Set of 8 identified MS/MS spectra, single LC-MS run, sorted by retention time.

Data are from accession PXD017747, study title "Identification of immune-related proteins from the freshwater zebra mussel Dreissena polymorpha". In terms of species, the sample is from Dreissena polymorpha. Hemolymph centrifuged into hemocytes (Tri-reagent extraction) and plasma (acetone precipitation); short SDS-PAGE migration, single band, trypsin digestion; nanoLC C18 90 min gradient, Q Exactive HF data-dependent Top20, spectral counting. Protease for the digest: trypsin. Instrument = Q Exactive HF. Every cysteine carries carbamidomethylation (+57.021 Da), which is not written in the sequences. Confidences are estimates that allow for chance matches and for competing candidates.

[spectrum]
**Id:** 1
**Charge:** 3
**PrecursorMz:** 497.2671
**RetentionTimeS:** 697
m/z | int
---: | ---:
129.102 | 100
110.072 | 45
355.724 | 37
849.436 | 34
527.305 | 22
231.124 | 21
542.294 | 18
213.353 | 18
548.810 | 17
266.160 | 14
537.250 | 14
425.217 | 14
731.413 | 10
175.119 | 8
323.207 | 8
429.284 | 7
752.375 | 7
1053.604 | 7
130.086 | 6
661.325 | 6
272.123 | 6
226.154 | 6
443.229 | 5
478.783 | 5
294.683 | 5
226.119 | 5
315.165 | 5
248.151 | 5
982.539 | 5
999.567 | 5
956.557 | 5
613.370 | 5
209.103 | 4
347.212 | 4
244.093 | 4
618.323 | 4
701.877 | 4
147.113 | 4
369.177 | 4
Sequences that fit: {"KAAGDVVPSKSDTSK": "good"}
Mods: none | Theoretical neutral mass: 1488.7784 Da | Error: +0.7 ppm | Matched intensity: 42% | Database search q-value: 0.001
Explained peaks: y1-H2O at 129.102; y1-NH3 at 130.086; y1 at 147.113; int. AGD at 244.093; int. GDV at 272.123; y8^2 at 425.217; b5 at 443.229; y5 at 537.250; b6 at 542.294; y7 at 752.375; y8 at 849.436

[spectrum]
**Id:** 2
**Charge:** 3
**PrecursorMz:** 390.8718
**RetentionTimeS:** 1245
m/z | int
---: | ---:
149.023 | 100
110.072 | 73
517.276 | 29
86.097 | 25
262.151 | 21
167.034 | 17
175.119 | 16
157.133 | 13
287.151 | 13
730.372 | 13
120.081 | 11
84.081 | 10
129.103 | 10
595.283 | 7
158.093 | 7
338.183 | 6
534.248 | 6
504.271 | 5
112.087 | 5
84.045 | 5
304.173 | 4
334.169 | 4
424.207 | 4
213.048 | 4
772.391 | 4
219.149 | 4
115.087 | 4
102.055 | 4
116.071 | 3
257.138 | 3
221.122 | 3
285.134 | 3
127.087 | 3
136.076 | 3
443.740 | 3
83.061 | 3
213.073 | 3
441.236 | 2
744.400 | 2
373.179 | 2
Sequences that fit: {"HFRPEIESR": "firm"}
Mods: none | Theoretical neutral mass: 1169.5942 Da | Error: -0.5 ppm | Matched intensity: 51% | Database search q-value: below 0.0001
Explained peaks: imm. E-H2O at 84.045; imm. L/I at 86.097; imm. E at 102.055; imm. H at 110.072; imm. R-NH3 at 112.087; imm. F at 120.081; y1-NH3 at 158.093; y1 at 175.119; b3^2 at 221.122; a2 at 257.138; y2 at 262.151; b2 at 285.134; b5^2 at 334.169; y3-H2O at 373.179; b3-NH3 at 424.207; b3 at 441.236; y7^2 at 443.740; y8^2 at 517.276; y6 at 730.372

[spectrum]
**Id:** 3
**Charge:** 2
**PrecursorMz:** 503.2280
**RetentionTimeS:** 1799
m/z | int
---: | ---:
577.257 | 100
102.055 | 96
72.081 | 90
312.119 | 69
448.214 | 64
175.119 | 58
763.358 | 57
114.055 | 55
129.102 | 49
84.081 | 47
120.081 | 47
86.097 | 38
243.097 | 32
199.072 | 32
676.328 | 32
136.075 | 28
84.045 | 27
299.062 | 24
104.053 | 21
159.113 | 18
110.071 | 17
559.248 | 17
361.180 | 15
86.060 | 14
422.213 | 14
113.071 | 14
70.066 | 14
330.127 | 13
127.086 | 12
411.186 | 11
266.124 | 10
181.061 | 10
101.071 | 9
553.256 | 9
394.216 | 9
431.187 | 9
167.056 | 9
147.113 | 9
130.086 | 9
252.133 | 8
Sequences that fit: {"(ac)-AESVESGER": "firm"}
Mods: acetylation on the N-terminus | Theoretical neutral mass: 1004.4411 Da | Error: +0.4 ppm | Matched intensity: 62% | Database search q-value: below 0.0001
Explained peaks: imm. V at 72.081; imm. E-H2O at 84.045; a1 at 86.060; imm. E at 102.055; b1 at 114.055; y1 at 175.119; b2 at 243.097; b3-H2O at 312.119; b3 at 330.127; y3 at 361.180; b4-H2O at 411.186; y4-NH3 at 431.187; y4 at 448.214; y5-H2O at 559.248; y5 at 577.257; y6 at 676.328; y7 at 763.358

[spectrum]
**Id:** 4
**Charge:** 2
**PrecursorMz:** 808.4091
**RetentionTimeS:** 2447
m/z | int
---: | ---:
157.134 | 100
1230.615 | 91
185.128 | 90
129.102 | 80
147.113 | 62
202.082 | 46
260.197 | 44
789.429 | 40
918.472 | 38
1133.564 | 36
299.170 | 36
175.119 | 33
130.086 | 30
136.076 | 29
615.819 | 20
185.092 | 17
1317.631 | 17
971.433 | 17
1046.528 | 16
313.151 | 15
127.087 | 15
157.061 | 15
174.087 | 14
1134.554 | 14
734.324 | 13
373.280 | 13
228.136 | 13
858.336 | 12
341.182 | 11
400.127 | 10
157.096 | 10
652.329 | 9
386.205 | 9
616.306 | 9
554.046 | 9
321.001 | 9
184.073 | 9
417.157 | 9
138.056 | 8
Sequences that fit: {"ALNSPSQECQQIIK": "firm"}
Mods: only the fixed ones | Theoretical neutral mass: 1614.8036 Da | Error: +0.1 ppm | Matched intensity: 76% | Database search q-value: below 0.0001
Explained peaks: y1-H2O at 129.102; y1-NH3 at 130.086; y1 at 147.113; int. SP-CO at 157.096; a2 at 157.134; int. NS-CO at 174.087; int. NS-H2O at 184.073; int. SP at 185.092; b2 at 185.128; int. NS at 202.082; int. LN at 228.136; y2 at 260.197; b3 at 299.170; int. PSQ at 313.151; y3 at 373.280; b4 at 386.205; int. CQQ at 417.157; y6 at 789.429; y7 at 918.472; y8 at 1046.528; y9 at 1133.564; y10 at 1230.615

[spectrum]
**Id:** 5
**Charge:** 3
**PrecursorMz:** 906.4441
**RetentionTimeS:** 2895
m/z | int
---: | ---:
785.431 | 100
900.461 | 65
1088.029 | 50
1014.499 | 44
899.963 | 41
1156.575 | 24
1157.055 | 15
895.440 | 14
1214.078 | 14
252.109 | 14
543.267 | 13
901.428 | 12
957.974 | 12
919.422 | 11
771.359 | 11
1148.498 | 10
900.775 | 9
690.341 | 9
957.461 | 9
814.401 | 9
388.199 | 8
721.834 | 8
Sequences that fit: {"KYNHFNDGGDCGLRETQINPLLR": "good"}
Mods: only the fixed ones | Theoretical neutral mass: 2716.3140 Da | Error: -1.3 ppm | Matched intensity: 81% | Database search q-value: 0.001
Explained peaks: int. NH at 252.109; b3-H2O at 388.199; b4 at 543.267; b5 at 690.341; y13^2 at 785.431; y16^2 at 899.963; y16^2 iso1 at 900.461; precursor-NH3^3 at 900.775; b7 at 919.422; y17^2 at 957.461; y18^2 at 1014.499; y19^2 at 1088.029; b10 at 1148.498; y20^2 at 1156.575

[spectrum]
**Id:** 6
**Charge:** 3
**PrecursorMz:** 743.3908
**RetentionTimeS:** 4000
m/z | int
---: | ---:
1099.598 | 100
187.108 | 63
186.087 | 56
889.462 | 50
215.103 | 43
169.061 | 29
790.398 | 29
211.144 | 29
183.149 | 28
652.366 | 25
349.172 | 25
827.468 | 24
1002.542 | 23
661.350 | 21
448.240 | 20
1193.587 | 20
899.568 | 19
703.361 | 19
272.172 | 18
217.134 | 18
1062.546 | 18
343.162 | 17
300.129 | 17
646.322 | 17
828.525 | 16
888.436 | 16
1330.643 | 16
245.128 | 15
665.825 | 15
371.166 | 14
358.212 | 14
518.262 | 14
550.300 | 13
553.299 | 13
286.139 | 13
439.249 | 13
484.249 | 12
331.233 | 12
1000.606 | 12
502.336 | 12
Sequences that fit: {"GQNALKEM(ox)LQPLVENVVSDK": "firm"}
Mods: oxidation on M8 | Theoretical neutral mass: 2227.1518 Da | Error: -0.6 ppm | Matched intensity: 63% | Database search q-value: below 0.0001
Explained peaks: b2-NH3 at 169.061; int. PL-CO at 183.149; b2 at 186.087; int. VS at 187.108; int. PL at 211.144; b3 at 300.129; int. VEN at 343.162; y3 at 349.172; b4 at 371.166; y4 at 448.240; b5 at 484.249; int. LKEM(ox) at 518.262; y10^2 at 550.300; int. PLVEN at 553.299; int. PLVENV at 652.366; y6 at 661.350; y7 at 790.398; y8 at 889.462; y9 at 1002.542; y10 at 1099.598

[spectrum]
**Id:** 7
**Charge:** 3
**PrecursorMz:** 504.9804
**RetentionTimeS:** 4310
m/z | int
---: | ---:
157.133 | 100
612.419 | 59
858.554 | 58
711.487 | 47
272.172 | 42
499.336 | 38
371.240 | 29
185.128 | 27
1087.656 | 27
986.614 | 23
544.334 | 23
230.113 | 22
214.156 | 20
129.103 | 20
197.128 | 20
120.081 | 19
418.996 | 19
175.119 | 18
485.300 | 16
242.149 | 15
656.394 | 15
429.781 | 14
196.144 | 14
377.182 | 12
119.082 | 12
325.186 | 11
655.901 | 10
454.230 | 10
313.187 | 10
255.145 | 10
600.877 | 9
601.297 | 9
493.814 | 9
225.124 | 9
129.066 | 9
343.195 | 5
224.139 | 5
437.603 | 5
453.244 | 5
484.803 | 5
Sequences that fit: {"ALQLTQFVLKVPR": "firm"}
Mods: none | Theoretical neutral mass: 1511.9188 Da | Error: +0.4 ppm | Matched intensity: 86% | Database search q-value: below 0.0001
Explained peaks: imm. F at 120.081; a2 at 157.133; y1 at 175.119; b2 at 185.128; int. VP at 197.128; int. LQ-CO at 214.156; int. TQ at 230.113; int. LQ at 242.149; y2-NH3 at 255.145; y2 at 272.172; b3 at 313.187; int. QLT-H2O at 325.186; int. QLT at 343.195; y3 at 371.240; int. TQF at 377.182; y7^2 at 429.781; y8-NH3^2 at 485.300; y8^2 at 493.814; y4 at 499.336; y9^2 at 544.334; y10^2 at 600.877; y5 at 612.419; y11-H2O^2 at 655.901; y11-NH3^2 at 656.394; y6 at 711.487; y7 at 858.554; y8 at 986.614; y9 at 1087.656

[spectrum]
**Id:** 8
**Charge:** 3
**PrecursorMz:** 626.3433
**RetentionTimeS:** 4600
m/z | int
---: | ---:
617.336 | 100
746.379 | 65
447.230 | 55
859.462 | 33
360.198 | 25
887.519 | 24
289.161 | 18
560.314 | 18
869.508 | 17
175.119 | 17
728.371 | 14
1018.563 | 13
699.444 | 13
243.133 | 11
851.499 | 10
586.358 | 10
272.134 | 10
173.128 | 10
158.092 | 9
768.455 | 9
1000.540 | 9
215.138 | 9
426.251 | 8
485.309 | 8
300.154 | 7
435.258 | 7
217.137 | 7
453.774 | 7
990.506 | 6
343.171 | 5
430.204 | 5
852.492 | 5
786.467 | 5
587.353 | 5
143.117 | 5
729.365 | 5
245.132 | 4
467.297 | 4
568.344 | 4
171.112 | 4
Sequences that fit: {"SGVKLTLSTMLEGLSAGGR": "firm"}
Mods: none | Theoretical neutral mass: 1876.0088 Da | Error: -0.4 ppm | Matched intensity: 92% | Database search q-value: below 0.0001
Explained peaks: int. GL-CO at 143.117; y1-NH3 at 158.092; int. GL at 171.112; y1 at 175.119; int. LT at 215.138; int. ML-CO at 217.137; int. LE at 243.133; int. ML at 245.132; y3-NH3 at 272.134; y3 at 289.161; int. LEG at 300.154; y4-NH3 at 343.171; y4 at 360.198; y5-NH3 at 430.204; b9-H2O^2 at 435.258; y5 at 447.230; b5-H2O at 467.297; b5 at 485.309; y6 at 560.314; b6-H2O at 568.344; b6 at 586.358; y7 at 617.336; b7 at 699.444; y8-H2O at 728.371; y8 at 746.379; b8-H2O at 768.455; b8 at 786.467; y9 at 859.462; b9-H2O at 869.508; b9 at 887.519; y10 at 990.506; b10-H2O at 1000.540; b10 at 1018.563